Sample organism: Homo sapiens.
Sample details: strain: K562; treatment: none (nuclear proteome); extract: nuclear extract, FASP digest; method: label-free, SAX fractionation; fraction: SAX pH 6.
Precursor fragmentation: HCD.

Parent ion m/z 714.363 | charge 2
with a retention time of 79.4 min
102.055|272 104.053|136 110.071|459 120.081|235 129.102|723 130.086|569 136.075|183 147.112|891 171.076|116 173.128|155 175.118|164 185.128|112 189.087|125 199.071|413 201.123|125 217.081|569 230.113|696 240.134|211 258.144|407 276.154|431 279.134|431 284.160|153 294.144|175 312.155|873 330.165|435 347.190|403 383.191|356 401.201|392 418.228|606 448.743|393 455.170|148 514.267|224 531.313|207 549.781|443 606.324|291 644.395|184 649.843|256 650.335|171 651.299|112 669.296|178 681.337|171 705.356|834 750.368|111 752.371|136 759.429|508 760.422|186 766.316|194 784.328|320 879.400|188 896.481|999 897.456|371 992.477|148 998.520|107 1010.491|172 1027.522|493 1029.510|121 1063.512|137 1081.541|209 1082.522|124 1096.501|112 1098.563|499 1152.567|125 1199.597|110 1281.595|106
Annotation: y1 +K (147.112); y2 +E (276.154); y3 +A (347.190); y4 +A (418.228); y5 +I (531.313); y6 +I (644.395); y7 +D (759.429); y8 +H (896.481); y8²⁺ (448.743); y9 +M (1027.522); y9²⁺ (514.267); y10 +A (1098.563); y10²⁺ (549.781); y11²⁺ +I (606.324); y12²⁺ +S (649.843); b2 +ES (217.081); b3 +I (330.165); b4 +A (401.201); b6 +MH (669.296); b7 +D (784.328); b9 +II (1010.491); b10 +A (1081.541); b11 +A (1152.567); b12 +E (1281.595); y1-H2O (129.102); y1-NH3 (130.086); y2-H2O (258.144); b2-H2O (199.071); b3-H2O (312.155); b4-H2O (383.191); b7-H2O (766.316); b8-H2O (879.400); b9-H2O (992.477); b10-H2O (1063.512); a1 (102.055); a2 (189.087); p-H2O²⁺ (705.356); internal SI-CO (173.128); internal IA (185.128); internal SI (201.123); internal AMHD (455.170); imm M (104.053); imm H (110.071)
Peptide: ESIAMHDIIAAEK, probability 99%
Molecular formula: C61H102N16O21S | Calculated monoisotopic mass: 1426.7126 Da | Bonds covered: 12 of 12 | Protein: DNA-dependent protein kinase catalytic subunit (PRKDC, P78527) | Residues: 1299-1311 | Taxon: Homo sapiens | Stretches of unproven order: none